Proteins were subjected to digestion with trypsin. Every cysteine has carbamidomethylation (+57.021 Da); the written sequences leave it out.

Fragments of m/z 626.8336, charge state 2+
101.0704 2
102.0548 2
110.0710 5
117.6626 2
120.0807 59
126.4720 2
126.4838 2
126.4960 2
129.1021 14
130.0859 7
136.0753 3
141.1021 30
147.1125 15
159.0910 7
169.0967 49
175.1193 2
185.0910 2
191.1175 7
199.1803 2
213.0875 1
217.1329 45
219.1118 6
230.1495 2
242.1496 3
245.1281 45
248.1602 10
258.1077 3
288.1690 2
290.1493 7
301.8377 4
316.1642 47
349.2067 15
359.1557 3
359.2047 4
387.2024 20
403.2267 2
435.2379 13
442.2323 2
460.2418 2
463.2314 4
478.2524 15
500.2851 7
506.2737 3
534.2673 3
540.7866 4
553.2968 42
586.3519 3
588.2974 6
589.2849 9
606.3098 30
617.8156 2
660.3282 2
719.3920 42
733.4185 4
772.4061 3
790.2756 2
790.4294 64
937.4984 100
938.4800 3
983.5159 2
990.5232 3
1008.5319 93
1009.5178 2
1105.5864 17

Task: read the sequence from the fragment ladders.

Precursor m/z = 626.8336, charge = 2+, neutral mass = 1251.653 Da.

The y ladder begins at 19.018 (water plus a proton) and is read from the C-terminus:
y1 147.1125: +128.0947 = K
y2 248.1602: +101.0477 = T
y3 349.2067: +101.0465 = T
y4 478.2524: +129.0457 = E
y5 606.3098: +128.0574 = Q
y6 719.3920: +113.0822 = L/I
y7 790.4294: +71.0374 = A
y8 937.4984: +147.0690 = F
y9 1008.5319: +71.0335 = A
y10 1105.5864: +97.0545 = P
Final y -> MH+: 147.07 = F

b ions in order from the N-terminus, measured from a proton (1.007):
b2 245.1281: +244.1208 = a gap (could be F + P, or L/I + M, in either order)
b3 316.1642: +71.0361 = A
b4 463.2314: +147.0672 = F
b5 534.2673: +71.0359 = A

The sequence assigned to this spectrum is FPAFAIQETTK, and its computed mass is 1251.650 Da. Telling L from I takes more than these masses.

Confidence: confident
Explained peaks: 937.50 = y8; 1008.53 = y9; 790.43 = y7; 120.08 = immonium F; 169.10 = int(PA); 316.16 = b3; 245.13 = b2; 217.13 = a2; 719.39 = y6; 553.30 = y10²⁺; 606.31 = y5; 141.10 = int(PA-CO); 387.20 = y7-NH3²⁺; 1105.59 = y10; 147.11 = y1; 349.21 = y3; 478.25 = y4; 129.10 = y1-H2O; 435.24 = a4; 248.16 = y2; 589.28 = y5-NH3; 191.12 = int(AF-CO); 500.29 = int(PAFAI); 130.09 = y1-NH3; 290.15 = int(AFA); 588.30 = y5-H2O; 219.11 = int(AF); 463.23 = b4; 506.27 = a5; 534.27 = b5; 258.11 = int(QE); 242.15 = int(IQ); 990.52 = y9-H2O; 359.16 = int(QET); 101.07 = immonium Q; 102.05 = immonium E; 442.23 = int(AIQE); 460.24 = y4-H2O; 288.17 = a3; 230.15 = y2-H2O